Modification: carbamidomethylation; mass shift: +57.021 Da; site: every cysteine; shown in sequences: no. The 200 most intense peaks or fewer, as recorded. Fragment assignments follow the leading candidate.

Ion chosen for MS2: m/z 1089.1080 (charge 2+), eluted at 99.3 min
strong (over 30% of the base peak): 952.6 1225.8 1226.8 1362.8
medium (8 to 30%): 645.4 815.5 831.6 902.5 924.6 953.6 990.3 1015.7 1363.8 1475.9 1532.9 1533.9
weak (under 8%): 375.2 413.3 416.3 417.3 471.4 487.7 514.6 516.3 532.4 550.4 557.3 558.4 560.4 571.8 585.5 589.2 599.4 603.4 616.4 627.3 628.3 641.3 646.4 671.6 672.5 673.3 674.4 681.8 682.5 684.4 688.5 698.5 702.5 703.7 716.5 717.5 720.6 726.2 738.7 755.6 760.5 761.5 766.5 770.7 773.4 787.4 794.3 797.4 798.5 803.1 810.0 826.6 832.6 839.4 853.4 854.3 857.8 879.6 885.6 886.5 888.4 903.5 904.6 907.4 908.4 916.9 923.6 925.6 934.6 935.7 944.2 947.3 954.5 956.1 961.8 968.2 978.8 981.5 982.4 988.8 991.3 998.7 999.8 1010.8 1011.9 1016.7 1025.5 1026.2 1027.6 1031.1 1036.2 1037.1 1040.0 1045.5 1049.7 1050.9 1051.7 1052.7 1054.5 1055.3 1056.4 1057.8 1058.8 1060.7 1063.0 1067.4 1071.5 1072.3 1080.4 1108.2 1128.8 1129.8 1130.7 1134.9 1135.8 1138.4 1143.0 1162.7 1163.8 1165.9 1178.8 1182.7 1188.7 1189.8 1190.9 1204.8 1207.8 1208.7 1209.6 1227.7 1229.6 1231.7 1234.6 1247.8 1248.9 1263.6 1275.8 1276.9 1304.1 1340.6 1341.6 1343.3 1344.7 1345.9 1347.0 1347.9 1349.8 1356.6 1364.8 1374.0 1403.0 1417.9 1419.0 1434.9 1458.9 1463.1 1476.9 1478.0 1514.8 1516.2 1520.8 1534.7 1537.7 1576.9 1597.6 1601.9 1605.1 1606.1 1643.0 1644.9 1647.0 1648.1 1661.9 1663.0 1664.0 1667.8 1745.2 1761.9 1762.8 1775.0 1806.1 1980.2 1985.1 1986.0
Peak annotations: y3 +LKR at 416.3 | y5 +ND at 645.4 | y6 +D at 760.5 | y7 +A at 831.6 | y8 +A at 902.5 | y9 +L at 1015.7 | y10 +I at 1128.8 | y11 +P at 1225.8 | y12 +H at 1362.8 | y13 +L at 1475.9 | y14 +E at 1605.1 | y15 +G at 1661.9 | y17^2 +FI at 961.8 | y18^2 +G at 990.3 | b7 at 702.5 | b8 +L at 815.5 | b9 +H at 952.6 | b10 +P at 1049.7 | b11 +I at 1162.7 | b12 +L at 1275.8 | b13 +A at 1347.0 | b14 +A at 1417.9 | b15 +D at 1532.9 | b17 +ND at 1761.9 | y11-H2O at 1207.8 | y11-NH3 at 1208.7 | y12-H2O at 1344.7 | b7-H2O at 684.4 | b8-H2O at 797.4 | a9 at 924.6 | a12 at 1247.8 | y3+i at 417.3 | y5+i at 646.4 | y6+i at 761.5 | b8-H2O+i at 798.5 | y7+i at 832.6 | y8+i at 903.5 | b9+i at 953.6 | y9+i at 1016.7 | y10+i at 1129.8 | b11+i at 1163.8 | y11-NH3+i at 1209.6 | y11+i at 1226.8 | b12+i at 1276.9 | b13+i at 1347.9 | y12+i at 1363.8 | b14+i at 1419.0 | y13+i at 1476.9 | b15+i at 1533.9 | y14+i at 1606.1 | y15+i at 1663.0 | b17+i at 1762.8
Plausible peptides: {"VVGFIGELHPILAADNDLKR": "99%"}
Mods: none
Elemental formula: C99H161N27O28
Explained intensity: 72%
Source protein: Phenylalanine--tRNA ligase beta subunit (pheT, A0A0H3K7K4)
Location: 664-683
Taxon: Staphylococcus aureus
Measured neutral mass: 2176.201 Da

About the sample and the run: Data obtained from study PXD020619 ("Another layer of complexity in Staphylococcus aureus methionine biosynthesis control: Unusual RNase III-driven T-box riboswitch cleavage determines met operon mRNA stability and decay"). Sample organism: Staphylococcus aureus subsp. aureus str. Newman. The sample: strain: Newman; material: cells; medium: chemically defined medium without methionine; treatment: methionine addition after methionine deprivation; dose: 10 mM methionine; time: 240 min after methionine addition; method: Orbitrap Elite, label-free. Protease: trypsin. Which fragmentation method? CID. Fragments were measured at unit resolution, so match them within 0.5 m/z.